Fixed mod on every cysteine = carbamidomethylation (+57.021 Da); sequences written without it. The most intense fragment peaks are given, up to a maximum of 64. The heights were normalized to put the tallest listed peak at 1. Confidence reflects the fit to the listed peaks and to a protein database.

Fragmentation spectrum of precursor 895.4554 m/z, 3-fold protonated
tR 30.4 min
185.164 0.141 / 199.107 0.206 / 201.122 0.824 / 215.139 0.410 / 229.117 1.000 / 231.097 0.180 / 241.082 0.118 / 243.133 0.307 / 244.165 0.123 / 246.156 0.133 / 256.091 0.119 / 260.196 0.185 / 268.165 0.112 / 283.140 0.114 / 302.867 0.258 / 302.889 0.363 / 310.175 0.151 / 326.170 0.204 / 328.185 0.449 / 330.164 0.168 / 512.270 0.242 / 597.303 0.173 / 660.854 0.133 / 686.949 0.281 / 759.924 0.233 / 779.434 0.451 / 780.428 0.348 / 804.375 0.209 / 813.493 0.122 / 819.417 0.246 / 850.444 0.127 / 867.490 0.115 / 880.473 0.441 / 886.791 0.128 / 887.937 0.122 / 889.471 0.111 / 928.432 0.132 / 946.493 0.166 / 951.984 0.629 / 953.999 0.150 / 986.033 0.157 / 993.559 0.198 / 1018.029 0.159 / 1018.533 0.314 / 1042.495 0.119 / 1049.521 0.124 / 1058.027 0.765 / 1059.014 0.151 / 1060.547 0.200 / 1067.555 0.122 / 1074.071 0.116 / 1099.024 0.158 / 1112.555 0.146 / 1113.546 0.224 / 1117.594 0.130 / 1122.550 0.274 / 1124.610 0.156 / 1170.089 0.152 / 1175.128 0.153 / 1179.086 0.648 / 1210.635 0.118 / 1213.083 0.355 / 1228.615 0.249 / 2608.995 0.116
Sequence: DLVIEPDVRPAFSSYSVQVGQDLK, carrying a sodium ion in place of a proton (+21.982 Da) at an undetermined site
Conf.: possible, 40%
Labelled peaks:
y(3)(2+): 199.11
a(2): 201.12
internal IE-CO: 215.14
b(2): 229.12
internal IE: 243.13
y(2): 260.20
b(3)-H2O: 310.18
b(3): 328.19
y(22)(3+): 819.42
y(17)(2+): 951.98
y(19)-NH3(2+): 1049.52
y(19)(2+): 1058.03
y(20)-H2O(2+): 1113.55
b(10)-NH3: 1117.59
y(20)(2+): 1122.55
y(21)-H2O(2+): 1170.09
y(21)(2+): 1179.09
b(22)(2+): 1213.08
y(22)(2+): 1228.62

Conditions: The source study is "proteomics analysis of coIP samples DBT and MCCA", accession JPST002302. Sample from Mus musculus. Co-immunoprecipitation proteomics from mouse hearts to examine interaction partners of BCKDH complex component DBT and of MCCA in wild type versus mitolnc-deficient mice. Specific antibody pull-downs are compared with IgG control pull-downs, with three biological replicates per group, each analysed as several runs. The proteins underwent trypsin digestion. The peptide ions were fragmented by HCD; the mass spectrometer was Q Exactive.